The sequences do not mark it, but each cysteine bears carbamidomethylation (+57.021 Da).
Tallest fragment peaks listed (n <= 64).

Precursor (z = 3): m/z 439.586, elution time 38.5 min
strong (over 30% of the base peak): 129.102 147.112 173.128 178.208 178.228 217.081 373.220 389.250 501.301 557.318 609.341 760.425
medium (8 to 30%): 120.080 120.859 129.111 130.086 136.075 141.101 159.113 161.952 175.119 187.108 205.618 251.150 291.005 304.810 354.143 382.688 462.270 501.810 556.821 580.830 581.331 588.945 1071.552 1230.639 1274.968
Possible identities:
#1 VSELKEELK(+114.04)K, 99%
Calculated monoisotopic mass: 1315.7347 Da
Share of listed intensity explained: 43%
Bond coverage: 6 of 9
Protein match: Heterogeneous nuclear ribonucleoprotein U (HNRNPU, Q00839)
Protein positions: 13-22
Organism: Homo sapiens
Neutral mass: 1315.736 Da
Order not shown by the fragments: L4-K5, E6-L8
Peak identities: 129.102 [y1-H2O]; 609.341 [y9^2]; 760.425 [y5]; 557.318 [y8-NH3^2]; 501.301 [y7^2]; 147.112 [y1]; 389.250 [y2]; 187.108 [b2]; 130.086 [y1-NH3]; 556.821 [y8-H2O^2]; 159.113 [a2]

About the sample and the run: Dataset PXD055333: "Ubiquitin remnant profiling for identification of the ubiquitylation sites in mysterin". The sample derives from Homo sapiens. The sample: strain: HEK293T; material: cells; genotype: mysterin wild type overexpression; extract: K-ε-GG ubiquitin remnant peptide enrichment. Proteins were digested with trypsin. Tandem mass spectra were obtained on Orbitrap Fusion Lumos by means of HCD fragmentation.